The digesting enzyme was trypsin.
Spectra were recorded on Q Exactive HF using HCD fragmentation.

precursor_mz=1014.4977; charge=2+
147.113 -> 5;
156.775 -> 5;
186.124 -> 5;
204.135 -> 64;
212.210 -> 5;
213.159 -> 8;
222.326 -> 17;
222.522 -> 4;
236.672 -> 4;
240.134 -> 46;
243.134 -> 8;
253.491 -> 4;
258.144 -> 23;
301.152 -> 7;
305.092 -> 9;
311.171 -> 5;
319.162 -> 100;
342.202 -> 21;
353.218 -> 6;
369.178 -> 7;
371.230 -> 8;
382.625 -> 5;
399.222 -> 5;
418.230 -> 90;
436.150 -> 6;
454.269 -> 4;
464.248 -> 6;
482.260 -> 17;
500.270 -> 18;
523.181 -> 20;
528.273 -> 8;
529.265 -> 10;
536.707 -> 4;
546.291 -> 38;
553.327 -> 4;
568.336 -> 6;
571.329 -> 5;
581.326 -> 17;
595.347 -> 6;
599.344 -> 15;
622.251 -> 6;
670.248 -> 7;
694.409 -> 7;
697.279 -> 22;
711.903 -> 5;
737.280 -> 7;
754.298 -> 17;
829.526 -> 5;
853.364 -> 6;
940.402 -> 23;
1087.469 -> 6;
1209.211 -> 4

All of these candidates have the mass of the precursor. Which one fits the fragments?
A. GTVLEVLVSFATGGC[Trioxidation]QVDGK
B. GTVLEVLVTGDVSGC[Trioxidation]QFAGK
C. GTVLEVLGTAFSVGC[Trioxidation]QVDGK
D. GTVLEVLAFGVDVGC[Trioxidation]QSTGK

C

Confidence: 0.90
Fragment matches: 147.113: y1, 186.124: y2-H2O, 204.135: y2, 213.159: VL internal, 240.134: b3-H2O, 243.134: LE internal, 258.144: b3, 301.152: y3-H2O, 319.162: y3, 342.202: VLE internal, 353.218: b4-H2O, 371.230: b4, 399.222: EVLG internal, 418.230: y4, 436.150: VGC[Trioxidation]Q internal, 482.260: b5-H2O, 500.270: b5, 528.273: y5-H2O, 529.265: y5-NH3, 546.291: y5, 581.326: b6-H2O, 599.344: b6, 694.409: b7-H2O, 697.279: y6, 737.280: y7-NH3, 754.298: y7, 853.364: y8, 940.402: y9, 1087.469: y10